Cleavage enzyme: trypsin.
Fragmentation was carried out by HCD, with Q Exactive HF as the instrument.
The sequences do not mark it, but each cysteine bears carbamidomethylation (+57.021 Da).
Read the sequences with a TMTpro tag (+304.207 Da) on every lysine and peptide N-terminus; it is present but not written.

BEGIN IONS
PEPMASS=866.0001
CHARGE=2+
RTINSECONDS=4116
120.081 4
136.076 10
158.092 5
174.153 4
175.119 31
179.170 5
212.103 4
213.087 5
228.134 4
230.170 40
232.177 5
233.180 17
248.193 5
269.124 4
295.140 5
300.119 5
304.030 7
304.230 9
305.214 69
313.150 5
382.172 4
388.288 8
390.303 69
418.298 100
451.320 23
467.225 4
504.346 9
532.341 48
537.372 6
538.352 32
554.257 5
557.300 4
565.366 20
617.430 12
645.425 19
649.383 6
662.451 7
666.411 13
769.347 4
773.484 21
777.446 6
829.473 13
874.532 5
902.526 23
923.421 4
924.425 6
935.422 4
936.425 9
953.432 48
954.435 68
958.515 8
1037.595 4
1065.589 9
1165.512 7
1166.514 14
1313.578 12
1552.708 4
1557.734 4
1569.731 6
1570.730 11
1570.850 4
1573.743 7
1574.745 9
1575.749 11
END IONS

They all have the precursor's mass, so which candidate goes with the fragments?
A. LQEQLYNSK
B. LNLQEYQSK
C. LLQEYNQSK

Candidate B: LNLQEYQSK. Number of matched b and y ions: 3 for A, 11 for B and 5 for C.

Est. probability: 99%
Annotation: 451.32 -> y1, 538.35 -> y2, 666.41 -> y3, 829.47 -> y4, 958.52 -> y5, 418.30 -> b1, 532.34 -> b2, 645.43 -> b3, 773.48 -> b4, 902.53 -> b5, 1065.59 -> b6, 649.38 -> y3-NH3, 390.30 -> a1, 504.35 -> a2, 617.43 -> a3, 874.53 -> a5, 1037.60 -> a6, 228.13 -> int. NL, 136.08 -> imm Y, 305.21 -> whole tag